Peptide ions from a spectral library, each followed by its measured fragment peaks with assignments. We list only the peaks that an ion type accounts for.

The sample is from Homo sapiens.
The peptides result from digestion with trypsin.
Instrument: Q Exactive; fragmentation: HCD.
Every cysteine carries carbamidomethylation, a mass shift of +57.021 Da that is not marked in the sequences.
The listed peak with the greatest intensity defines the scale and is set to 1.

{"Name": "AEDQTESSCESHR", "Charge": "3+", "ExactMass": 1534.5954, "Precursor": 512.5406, "data": [[133.044, 0.04, "imm C(cam)"], [173.093, 1.00, "a2"], [175.120, 0.20, "y1"], [201.088, 0.64, "b2"], [203.104, 0.18, "internal TE-CO"], [213.088, 0.04, "internal TE-H2O"], [227.067, 0.21, "internal ED-H2O"], [231.099, 0.13, "internal TE"], [244.094, 0.40, "internal DQ"], [245.078, 0.05, "internal ED"], [312.179, 0.16, "y2"], [316.115, 0.05, "b3"], [327.132, 0.16, "internal DQT-H2O"], [345.142, 0.05, "internal DQT"], [388.163, 0.07, "y6^2+"], [399.211, 0.37, "y3"], [431.679, 0.16, "y7^2+"], [487.194, 0.18, "y8-H2O^2+"], [496.200, 0.10, "y8^2+"], [528.254, 0.19, "y4"], [546.724, 0.28, "y9^2+"], [601.747, 0.13, "y10-H2O^2+"], [602.242, 0.29, "y10-NH3^2+"], [610.754, 0.05, "y10^2+"], [659.262, 0.07, "y11-H2O^2+"], [668.267, 0.24, "y11^2+"], [688.283, 0.26, "y5"], [723.783, 0.05, "y12-H2O^2+"], [732.792, 0.05, "y12^2+"], [775.319, 0.33, "y6"], [862.351, 0.73, "y7"], [991.395, 0.41, "y8"], [1092.439, 0.35, "y9"]]}
P(correct): 99%